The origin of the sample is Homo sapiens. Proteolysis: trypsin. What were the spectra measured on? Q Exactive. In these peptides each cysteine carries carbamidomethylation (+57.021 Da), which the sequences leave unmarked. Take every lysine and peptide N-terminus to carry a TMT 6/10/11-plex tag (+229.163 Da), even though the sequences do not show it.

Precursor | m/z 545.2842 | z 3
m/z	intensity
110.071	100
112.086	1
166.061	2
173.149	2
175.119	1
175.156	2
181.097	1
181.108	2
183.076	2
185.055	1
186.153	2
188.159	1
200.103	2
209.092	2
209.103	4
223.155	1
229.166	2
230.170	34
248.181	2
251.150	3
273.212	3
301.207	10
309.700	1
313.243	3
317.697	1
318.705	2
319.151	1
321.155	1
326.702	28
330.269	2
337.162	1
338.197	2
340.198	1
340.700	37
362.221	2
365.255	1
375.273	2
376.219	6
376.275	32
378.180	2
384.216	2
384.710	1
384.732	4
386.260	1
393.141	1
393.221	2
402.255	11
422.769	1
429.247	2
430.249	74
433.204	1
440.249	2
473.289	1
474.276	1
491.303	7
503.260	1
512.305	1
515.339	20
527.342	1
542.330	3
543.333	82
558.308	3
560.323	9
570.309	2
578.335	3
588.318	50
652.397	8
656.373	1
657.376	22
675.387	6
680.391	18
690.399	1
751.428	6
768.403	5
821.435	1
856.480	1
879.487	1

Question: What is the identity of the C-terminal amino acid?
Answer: K, lysine.

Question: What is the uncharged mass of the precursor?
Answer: 1632.831 Da, which is the difference m/z − 1.00728 multiplied by 3.

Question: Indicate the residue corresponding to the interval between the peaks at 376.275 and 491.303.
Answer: The gap equals 115.028 and corresponds to aspartate (D), which has a residue mass of 115.027.

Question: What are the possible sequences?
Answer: AEIHAQPS[+79.9663]DK, probability 0.99

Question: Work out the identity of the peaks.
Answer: 376.28 (y1), 491.30 (y2), 378.18 (y4^2+), 301.21 (b1), 430.25 (b2), 543.33 (b3), 680.39 (b4), 340.70 (b4^2+), 751.43 (b5), 376.22 (b5^2+), 879.49 (b6), 440.25 (b6^2+), 473.29 (y2-H2O), 474.28 (y2-NH3), 560.32 (y3-H3PO4), 657.38 (y4-H3PO4), 393.22 (y5-H3PO4^2+), 433.20 (y5-H2O^2+), 273.21 (a1), 402.26 (a2), 515.34 (a3), 652.40 (a4), 181.11 (internal-HA-CO), 200.10 (internal-AQ), 209.10 (internal-HA), 223.16 (internal-IH-CO), 251.15 (internal-IH), 337.16 (internal-HAQ), 110.07 (immonium H), 230.17 (intact tag)

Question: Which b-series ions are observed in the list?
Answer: b1, b2, b3, b4, b5 and b6.

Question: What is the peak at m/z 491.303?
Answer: The ion observed at m/z 491.303 is y2. It represents the last 2 residues (DK), charge 1+.

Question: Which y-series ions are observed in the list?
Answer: y1, y2 and y4.

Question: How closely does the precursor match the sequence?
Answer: We calculate m/z 545.2832, so the error is +1.8 ppm.